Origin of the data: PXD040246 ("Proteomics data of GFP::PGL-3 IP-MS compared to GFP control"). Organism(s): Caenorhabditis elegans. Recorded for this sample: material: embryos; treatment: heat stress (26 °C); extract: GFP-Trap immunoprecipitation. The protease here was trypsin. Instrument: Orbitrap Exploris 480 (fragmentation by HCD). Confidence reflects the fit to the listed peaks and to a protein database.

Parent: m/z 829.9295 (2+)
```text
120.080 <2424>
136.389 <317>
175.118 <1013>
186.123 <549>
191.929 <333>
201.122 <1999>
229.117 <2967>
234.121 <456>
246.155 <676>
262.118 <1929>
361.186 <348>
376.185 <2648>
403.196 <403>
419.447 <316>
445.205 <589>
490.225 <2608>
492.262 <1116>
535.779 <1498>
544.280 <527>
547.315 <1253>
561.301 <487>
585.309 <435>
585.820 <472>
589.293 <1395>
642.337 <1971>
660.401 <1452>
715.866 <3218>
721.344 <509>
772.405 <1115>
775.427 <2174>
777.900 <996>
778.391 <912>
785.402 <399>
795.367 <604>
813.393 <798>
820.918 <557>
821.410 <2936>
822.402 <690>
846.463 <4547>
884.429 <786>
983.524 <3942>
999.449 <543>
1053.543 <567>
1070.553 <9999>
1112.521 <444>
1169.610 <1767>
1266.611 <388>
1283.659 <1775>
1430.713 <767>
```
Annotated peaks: 120.080 -> imm(F), 175.118 -> y1, 201.122 -> a2, 229.117 -> b2, 234.121 -> int. FN-CO, 246.155 -> y2, 262.118 -> int. FN, 361.186 -> int. FNV, 376.185 -> b3, 490.225 -> b4, 492.262 -> y9++, 535.779 -> y10++, 547.315 -> y5, 561.301 -> a5, 585.309 -> y11++, 589.293 -> b5, 642.337 -> y12++, 660.401 -> y6, 715.866 -> y13++, 772.405 -> y14++, 775.427 -> y7, 795.367 -> b7-H2O, 813.393 -> b7, 820.918 -> precursor-H2O++, 821.410 -> precursor-NH3++, 846.463 -> y8, 884.429 -> b8, 983.524 -> y9, 999.449 -> b9, 1070.553 -> y10, 1112.521 -> b10, 1169.610 -> y11, 1283.659 -> y12, 1430.713 -> y13
Proposed peptide: DLFNVSHADITTVAR [0.99]
Modifications: none; Calculated monoisotopic mass: 1657.8424 Da; Precursor error: +1.2 ppm; Intensity explained: 89%; Backbone bonds with an ion: 12 of 14; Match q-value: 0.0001; Protein match: A-to-I RNA editing regulator adr-1 (adr-1, Q9U3D6); Location: 407-421; Neutral mass: 1657.844 Da; Stretches of unproven order: T11-V13